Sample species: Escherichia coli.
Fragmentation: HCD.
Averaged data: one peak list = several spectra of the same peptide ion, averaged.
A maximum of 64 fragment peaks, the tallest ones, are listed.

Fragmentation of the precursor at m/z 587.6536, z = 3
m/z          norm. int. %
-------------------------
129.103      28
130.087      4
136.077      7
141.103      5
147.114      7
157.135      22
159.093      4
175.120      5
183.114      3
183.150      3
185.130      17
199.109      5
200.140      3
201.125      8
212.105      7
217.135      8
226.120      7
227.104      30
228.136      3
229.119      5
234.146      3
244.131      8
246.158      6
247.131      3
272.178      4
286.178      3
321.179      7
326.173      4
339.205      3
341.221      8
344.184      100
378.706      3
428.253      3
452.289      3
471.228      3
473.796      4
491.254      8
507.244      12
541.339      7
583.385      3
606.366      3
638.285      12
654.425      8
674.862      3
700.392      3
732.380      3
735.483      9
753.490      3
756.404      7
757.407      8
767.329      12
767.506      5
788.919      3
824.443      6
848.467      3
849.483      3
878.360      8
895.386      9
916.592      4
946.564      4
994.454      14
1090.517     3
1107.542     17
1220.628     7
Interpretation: IALDKIIVQEMGESSK (0.99)
PTMs: none
Calculated monoisotopic mass: 1759.9390 Da
Matched intensity: 43%
Cleavages seen: 14 of 15
Order not shown by the fragments: G12-E13
Matched peaks:
ion	m/z
y1-H2O	129.10
y1-NH3	130.09
y1	147.11
a2	157.14
b2	185.13
y2	234.15
y3	321.18
int IVQ	341.22
int ALDK	428.25
y5	507.24
b5	541.34
y6	638.29
b6	654.43
y12++	674.86
y13++	732.38
y7	767.33
b7	767.51
y14++	788.92
y15++	824.44
y8-NH3	878.36
y8	895.39
y9	994.45
y10-NH3	1090.52
y10	1107.54
y11	1220.63